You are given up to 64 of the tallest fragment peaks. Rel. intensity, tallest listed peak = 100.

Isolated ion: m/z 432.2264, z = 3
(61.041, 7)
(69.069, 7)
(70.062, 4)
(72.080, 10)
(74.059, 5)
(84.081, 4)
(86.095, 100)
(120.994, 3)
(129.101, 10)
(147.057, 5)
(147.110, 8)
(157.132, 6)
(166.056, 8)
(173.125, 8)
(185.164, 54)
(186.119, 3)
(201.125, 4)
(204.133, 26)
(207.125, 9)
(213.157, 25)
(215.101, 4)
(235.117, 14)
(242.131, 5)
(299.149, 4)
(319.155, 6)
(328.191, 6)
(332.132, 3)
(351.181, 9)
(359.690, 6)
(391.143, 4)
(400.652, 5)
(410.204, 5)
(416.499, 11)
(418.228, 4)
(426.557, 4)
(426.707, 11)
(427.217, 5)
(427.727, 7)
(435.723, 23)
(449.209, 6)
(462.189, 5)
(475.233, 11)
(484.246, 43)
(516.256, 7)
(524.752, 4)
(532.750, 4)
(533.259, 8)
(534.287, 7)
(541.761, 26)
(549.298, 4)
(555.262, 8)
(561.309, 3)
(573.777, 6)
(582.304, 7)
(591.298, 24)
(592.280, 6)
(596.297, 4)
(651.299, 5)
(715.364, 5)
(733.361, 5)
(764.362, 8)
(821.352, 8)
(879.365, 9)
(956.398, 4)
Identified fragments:
147.110,y1
74.059,y1^2+
204.133,y2
319.155,y3
418.228,y4
533.259,y5
733.361,y7
435.723,y8^2+
484.246,y9^2+
541.761,y10^2+
591.298,y11^2+
213.157,b2
328.191,b3
129.101,y1-H2O
715.364,y7-H2O
426.707,y8-H2O^2+
475.233,y9-H2O^2+
532.750,y10-H2O^2+
185.164,a2
426.557,p-NH3^3+
207.125,internal PH-CO
215.101,internal VD
235.117,internal PH
449.209,internal VDPH
70.062,imm P
72.080,imm V
84.081,imm K-NH3
86.095,imm L/I
Proposed sequence: IVDPHTVDVDGK, 99%
Chemical formula: C56H91N15O20
Theoretical neutral mass: 1293.6565 Da
Precursor mass error: +0.7 ppm
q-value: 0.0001
Measured neutral mass: 1293.657 Da
Residues the ladder does not order: T6-V7

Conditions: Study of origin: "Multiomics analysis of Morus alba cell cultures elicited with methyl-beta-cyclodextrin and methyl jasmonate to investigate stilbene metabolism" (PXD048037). organism=Morus alba. Experimental condition: material: suspension culture cells; extract: total protein, phenol extraction, tryptic digest. Protein cleavage by trypsin. Fragmentation by CID; spectra measured on 6550 iFunnel Q-TOF LC/MS.